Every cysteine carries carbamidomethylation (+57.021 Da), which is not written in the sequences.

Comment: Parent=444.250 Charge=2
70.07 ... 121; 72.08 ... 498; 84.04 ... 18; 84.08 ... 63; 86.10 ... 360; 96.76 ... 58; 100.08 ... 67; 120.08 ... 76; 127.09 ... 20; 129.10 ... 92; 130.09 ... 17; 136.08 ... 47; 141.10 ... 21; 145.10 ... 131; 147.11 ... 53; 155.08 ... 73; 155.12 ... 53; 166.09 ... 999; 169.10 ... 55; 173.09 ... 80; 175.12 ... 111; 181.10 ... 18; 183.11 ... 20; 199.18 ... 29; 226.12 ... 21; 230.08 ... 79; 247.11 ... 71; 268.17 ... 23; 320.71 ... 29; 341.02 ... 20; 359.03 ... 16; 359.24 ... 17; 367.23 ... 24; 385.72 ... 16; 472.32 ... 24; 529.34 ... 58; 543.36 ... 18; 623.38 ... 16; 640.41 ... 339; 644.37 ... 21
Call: ATADGLIAR (0.99)
Modifications: none
Calculated mass: 886.4872 Da
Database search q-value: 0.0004
Source protein: Neutral alpha-glucosidase AB (TRIADDRAFT_37096, B3RJS4)
Observed mass: 886.485 Da
Fragment annotation:
imm. L/I 86.10
a2 145.10
y1 175.12
b2 173.09
b2-H2O 155.08
y5 529.34
y4 472.32
b3-H2O 226.12
y6 644.37
y3 359.24

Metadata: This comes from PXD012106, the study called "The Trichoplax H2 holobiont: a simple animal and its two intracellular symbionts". The biological material was derived from Trichoplax sp. H2. Protease: trypsin. Fragmentation: HCD; instrument: Q Exactive.